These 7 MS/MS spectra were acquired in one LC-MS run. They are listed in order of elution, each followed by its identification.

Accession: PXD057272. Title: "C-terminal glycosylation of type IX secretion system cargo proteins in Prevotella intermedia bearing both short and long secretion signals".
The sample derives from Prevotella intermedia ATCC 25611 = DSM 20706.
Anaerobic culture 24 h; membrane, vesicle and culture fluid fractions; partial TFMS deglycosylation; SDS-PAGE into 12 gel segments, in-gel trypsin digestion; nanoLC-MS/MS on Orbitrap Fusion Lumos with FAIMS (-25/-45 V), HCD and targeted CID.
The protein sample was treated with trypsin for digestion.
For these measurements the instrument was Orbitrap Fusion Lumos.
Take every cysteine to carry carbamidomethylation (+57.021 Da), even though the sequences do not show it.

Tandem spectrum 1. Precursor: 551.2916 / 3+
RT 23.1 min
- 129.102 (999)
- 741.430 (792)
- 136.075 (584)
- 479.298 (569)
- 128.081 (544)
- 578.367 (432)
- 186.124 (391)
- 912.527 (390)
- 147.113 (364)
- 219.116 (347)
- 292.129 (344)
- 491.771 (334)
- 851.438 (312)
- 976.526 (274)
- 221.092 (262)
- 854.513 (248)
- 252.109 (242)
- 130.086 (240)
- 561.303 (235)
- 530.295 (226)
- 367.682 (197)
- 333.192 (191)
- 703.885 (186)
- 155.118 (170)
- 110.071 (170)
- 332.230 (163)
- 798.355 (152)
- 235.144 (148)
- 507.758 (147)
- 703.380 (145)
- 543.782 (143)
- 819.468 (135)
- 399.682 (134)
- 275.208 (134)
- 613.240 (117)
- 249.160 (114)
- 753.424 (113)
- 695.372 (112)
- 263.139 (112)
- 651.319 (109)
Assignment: M[Oxidation]VNHDGKIYVFGKK
Match confidence: 99%
Share of listed intensity explained: 62%
Matched peaks: 147.113 is y1 | 275.208 is y2 | 332.230 is y3 | 479.298 is y4 | 578.367 is y5 | 741.430 is y6 | 854.513 is y7 | 703.380 is y12(2+) | 613.240 is b5 | 798.355 is b7 | 399.682 is b7(2+) | 129.102 is y1-H2O | 130.086 is y1-NH3 | 219.116 is a2 | 186.124 is internal GK | 235.144 is internal YV-CO | 252.109 is internal NH | 263.139 is internal YV | 333.192 is internal FGK | 110.071 is imm. H | 136.075 is imm. Y | 703.885 is y12(2+) 13C

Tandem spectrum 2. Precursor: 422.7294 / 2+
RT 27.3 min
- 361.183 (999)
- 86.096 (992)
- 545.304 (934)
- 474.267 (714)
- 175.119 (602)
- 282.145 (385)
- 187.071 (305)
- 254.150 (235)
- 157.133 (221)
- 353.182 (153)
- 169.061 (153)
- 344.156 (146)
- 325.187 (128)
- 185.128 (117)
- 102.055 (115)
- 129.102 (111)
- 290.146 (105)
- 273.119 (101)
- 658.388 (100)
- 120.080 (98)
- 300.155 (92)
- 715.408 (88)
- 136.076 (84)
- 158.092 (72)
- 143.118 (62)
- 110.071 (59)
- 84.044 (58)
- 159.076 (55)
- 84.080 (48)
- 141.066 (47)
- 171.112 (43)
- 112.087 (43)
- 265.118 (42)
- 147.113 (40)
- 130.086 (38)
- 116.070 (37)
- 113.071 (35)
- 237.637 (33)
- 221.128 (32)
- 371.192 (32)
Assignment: EGLAIADR
Match confidence: 99%
Share of listed intensity explained: 87%
Matched peaks: 175.119 is y1 | 290.146 is y2 | 361.183 is y3 | 474.267 is y4 | 237.637 is y4(2+) | 545.304 is y5 | 658.388 is y6 | 715.408 is y7 | 187.071 is b2 | 300.155 is b3 | 371.192 is b4 | 158.092 is y1-NH3 | 273.119 is y2-NH3 | 344.156 is y3-NH3 | 169.061 is b2-H2O | 282.145 is b3-H2O | 353.182 is b4-H2O | 102.055 is a1 | 159.076 is a2 | 143.118 is internal GL-CO | 157.133 is internal LA-CO | 171.112 is internal GL | 185.128 is internal LA | 84.044 is imm. E-H2O | 86.096 is imm. L/I | 112.087 is imm. R-NH3

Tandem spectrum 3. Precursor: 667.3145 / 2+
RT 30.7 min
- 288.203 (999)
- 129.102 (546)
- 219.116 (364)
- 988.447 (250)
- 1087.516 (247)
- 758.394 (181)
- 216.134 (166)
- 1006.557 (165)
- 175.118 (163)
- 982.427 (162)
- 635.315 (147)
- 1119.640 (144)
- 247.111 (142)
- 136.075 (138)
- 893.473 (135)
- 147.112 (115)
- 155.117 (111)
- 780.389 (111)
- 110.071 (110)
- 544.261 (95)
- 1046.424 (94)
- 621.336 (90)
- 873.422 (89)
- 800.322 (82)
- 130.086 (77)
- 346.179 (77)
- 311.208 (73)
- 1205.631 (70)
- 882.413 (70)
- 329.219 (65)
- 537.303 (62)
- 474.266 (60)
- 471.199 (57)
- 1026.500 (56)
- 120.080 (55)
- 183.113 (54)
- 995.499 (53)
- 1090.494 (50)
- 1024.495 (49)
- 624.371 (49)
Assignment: M[Oxidation]VVDDHFADIR
Match confidence: 99%
Share of listed intensity explained: 59%
Matched peaks: 175.118 is y1 | 288.203 is y2 | 474.266 is y4 | 621.336 is y5 | 758.394 is y6 | 873.422 is y7 | 988.447 is y8 | 1087.516 is y9 | 544.261 is y9(2+) | 247.111 is b2 | 346.179 is b3 | 1046.424 is b9 | 183.113 is b2-CH4SO | 982.427 is b9-CH4SO | 219.116 is a2 | 635.315 is precursor-CH4SO(2+) | 471.199 is internal DHFA | 110.071 is imm. H | 120.080 is imm. F

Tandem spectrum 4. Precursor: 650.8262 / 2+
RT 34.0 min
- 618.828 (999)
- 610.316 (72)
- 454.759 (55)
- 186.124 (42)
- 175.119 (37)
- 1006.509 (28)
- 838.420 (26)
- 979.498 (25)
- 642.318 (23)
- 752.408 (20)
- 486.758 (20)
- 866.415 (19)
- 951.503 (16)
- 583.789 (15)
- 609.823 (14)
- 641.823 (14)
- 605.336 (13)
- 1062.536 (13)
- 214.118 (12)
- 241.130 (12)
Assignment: NVDRFSFLM[Oxidation]R
Match confidence: 90%
Share of listed intensity explained: 90%
Matched peaks: 175.119 is y1 | 486.758 is y7(2+) | 214.118 is b2 | 866.415 is b7 | 979.498 is b8 | 605.336 is y5-CH4SO | 752.408 is y6-CH4SO | 454.759 is y7-CH4SO(2+) | 1062.536 is b9-CH4SO | 186.124 is a2 | 838.420 is a7 | 951.503 is a8 | 618.828 is precursor-CH4SO(2+) | 641.823 is precursor-H2O(2+) | 642.318 is precursor-NH3(2+)

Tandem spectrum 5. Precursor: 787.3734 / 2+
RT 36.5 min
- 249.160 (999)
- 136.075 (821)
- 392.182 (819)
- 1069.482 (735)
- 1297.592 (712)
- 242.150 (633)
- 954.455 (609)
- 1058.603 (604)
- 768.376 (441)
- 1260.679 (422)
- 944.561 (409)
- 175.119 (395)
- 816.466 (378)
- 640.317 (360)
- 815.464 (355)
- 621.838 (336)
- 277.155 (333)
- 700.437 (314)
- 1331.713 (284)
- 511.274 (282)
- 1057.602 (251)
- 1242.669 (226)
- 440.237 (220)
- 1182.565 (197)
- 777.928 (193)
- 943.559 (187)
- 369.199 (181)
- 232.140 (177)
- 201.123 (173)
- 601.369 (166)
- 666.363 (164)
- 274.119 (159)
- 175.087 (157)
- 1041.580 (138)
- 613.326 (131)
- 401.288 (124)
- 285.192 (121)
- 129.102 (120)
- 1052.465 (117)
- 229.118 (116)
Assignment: YIDIDWQEAAHGR
Match confidence: 99%
Share of listed intensity explained: 57%
Matched peaks: 175.119 is y1 | 232.140 is y2 | 369.199 is y3 | 440.237 is y4 | 511.274 is y5 | 640.317 is y6 | 768.376 is y7 | 954.455 is y8 | 1069.482 is y9 | 1182.565 is y10 | 1297.592 is y11 | 277.155 is b2 | 392.182 is b3 | 1052.465 is y9-NH3 | 249.160 is a2 | 201.123 is internal ID-CO | 229.118 is internal ID | 136.075 is imm. Y

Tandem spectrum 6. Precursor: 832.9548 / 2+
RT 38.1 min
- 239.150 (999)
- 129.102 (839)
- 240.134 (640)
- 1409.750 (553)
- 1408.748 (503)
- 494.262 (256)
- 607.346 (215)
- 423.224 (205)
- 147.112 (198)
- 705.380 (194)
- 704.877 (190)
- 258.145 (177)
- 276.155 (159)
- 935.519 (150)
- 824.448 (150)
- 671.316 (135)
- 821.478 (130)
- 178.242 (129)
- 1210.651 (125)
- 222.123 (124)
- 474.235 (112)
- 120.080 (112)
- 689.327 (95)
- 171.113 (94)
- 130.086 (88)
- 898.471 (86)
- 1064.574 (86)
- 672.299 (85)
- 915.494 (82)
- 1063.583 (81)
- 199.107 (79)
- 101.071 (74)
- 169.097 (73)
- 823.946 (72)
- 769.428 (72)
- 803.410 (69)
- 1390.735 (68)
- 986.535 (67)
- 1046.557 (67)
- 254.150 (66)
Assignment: QKPTFQNTILAFEK
Match confidence: 99%
Share of listed intensity explained: 86%
Matched peaks: 147.112 is y1 | 276.155 is y2 | 423.224 is y3 | 494.262 is y4 | 607.346 is y5 | 821.478 is y7 | 935.519 is y8 | 1063.583 is y9 | 1210.651 is y10 | 1408.748 is y12 | 704.877 is y12(2+) | 129.102 is y1-H2O | 130.086 is y1-NH3 | 258.145 is y2-H2O | 1046.557 is y9-NH3 | 1390.735 is y12-H2O | 239.150 is b2-H2O | 240.134 is b2-NH3 | 101.071 is a1 | 823.946 is precursor-H2O(2+) | 824.448 is precursor-NH3(2+) | 171.113 is internal PT-CO | 199.107 is internal PT | 474.235 is internal PTFQ | 689.327 is internal PTFQNT | 120.080 is imm. F | 705.380 is y12(2+) 13C | 1409.750 is y12 13C

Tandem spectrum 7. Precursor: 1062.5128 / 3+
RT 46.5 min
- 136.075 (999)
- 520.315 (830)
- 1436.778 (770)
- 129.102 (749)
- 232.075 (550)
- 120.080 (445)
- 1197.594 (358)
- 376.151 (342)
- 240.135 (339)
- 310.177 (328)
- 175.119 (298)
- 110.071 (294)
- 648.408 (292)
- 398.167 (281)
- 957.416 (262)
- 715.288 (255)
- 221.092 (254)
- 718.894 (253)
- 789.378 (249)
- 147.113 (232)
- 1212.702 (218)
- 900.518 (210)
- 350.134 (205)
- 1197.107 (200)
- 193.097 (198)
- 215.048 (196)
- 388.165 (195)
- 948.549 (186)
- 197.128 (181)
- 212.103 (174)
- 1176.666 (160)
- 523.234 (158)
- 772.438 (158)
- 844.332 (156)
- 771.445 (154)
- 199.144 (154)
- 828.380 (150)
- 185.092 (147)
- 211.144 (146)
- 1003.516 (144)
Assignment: ACVGYELPNGETTDELPYDISNVKPIYK
Match confidence: 90%
Share of listed intensity explained: 62%
Matched peaks: 147.113 is y1 | 310.177 is y2 | 520.315 is y4 | 648.408 is y5 | 948.549 is y8 | 1176.666 is y10 | 1436.778 is y12 | 718.894 is y12(2+) | 1197.107 is y21(2+) | 232.075 is b2 | 388.165 is b4 | 129.102 is y1-H2O | 193.097 is internal GY-CO | 211.144 is internal LP | 212.103 is internal PN | 221.092 is internal GY | 350.134 is internal GYE | 376.151 is internal PYD | 398.167 is internal PNGE | 136.075 is imm. Y